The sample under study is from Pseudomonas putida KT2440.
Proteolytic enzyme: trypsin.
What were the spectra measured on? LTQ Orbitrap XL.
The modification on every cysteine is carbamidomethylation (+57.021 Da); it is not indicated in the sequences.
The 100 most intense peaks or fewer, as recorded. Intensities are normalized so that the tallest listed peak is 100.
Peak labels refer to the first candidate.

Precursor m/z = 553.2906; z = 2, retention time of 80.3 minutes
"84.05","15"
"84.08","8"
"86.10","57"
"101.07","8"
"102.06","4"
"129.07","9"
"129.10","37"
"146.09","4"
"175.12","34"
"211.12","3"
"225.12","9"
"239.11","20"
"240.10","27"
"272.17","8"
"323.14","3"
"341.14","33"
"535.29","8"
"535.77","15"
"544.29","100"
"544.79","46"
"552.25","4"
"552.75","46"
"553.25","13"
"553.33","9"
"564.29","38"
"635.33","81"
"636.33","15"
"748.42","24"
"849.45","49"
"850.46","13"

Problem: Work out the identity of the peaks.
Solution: y1 at 175.12, y4 at 564.29, y5 at 635.33, y6 at 748.42, y7 at 849.45, b2-H2O at 239.11, b2-NH3 at 240.10, b3-NH3 at 341.14, a1 at 101.07, precursor-H2O²⁺ at 544.29, Imm-Q-NH3 at 84.05, Imm-L/I at 86.10, precursor-H2O²⁺ 13C at 544.79, y5 13C at 636.33, y7 13C at 850.46

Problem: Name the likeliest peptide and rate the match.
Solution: QQTLANFQR (confidence 0.99)

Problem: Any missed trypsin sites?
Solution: No site was missed.

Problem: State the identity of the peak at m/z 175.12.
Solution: Peak m/z 175.12 -> y1: the last residue (R), charge 1+.